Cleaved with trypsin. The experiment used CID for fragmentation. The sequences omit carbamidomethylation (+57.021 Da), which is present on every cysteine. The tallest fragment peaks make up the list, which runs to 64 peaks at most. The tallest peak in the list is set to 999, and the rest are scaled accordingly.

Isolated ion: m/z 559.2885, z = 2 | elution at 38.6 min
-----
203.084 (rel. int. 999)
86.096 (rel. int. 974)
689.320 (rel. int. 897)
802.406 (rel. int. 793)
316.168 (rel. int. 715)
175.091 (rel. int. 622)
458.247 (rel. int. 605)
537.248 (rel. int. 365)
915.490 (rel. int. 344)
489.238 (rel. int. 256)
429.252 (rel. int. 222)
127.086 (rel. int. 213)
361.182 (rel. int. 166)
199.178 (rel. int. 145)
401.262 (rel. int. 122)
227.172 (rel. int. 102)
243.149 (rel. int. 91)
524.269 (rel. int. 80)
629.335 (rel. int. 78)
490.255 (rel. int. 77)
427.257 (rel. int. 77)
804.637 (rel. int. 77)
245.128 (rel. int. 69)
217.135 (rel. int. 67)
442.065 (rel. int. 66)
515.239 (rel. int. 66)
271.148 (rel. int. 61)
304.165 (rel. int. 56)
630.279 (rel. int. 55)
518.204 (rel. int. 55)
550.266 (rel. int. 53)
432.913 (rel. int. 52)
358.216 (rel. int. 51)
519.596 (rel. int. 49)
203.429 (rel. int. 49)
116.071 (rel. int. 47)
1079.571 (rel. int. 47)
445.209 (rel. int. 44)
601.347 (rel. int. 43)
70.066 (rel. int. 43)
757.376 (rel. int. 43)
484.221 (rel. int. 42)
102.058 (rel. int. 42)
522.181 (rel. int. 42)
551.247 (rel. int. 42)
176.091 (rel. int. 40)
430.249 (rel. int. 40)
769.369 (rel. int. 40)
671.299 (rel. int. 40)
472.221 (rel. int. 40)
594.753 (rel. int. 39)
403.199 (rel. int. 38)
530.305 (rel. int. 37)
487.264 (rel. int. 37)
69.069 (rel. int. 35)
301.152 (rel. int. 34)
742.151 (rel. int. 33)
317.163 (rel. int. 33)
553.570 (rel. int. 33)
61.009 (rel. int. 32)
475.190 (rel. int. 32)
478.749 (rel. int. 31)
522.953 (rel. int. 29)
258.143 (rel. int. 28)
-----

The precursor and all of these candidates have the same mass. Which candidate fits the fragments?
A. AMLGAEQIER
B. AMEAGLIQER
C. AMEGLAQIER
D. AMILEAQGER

It is D, AMILEAQGER.

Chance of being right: 99%
Ions assigned:
* 86.096 = L/I immonium
* 175.091 = a2
* 203.084 = b2
* 304.165 = y2
* 316.168 = b3
* 358.216 = internal MIL
* 361.182 = y3
* 427.257 = internal ILEA
* 429.252 = b4
* 458.247 = y8^2+
* 489.238 = y4
* 629.335 = b6
* 689.320 = y6
* 802.406 = y7
* 915.490 = y8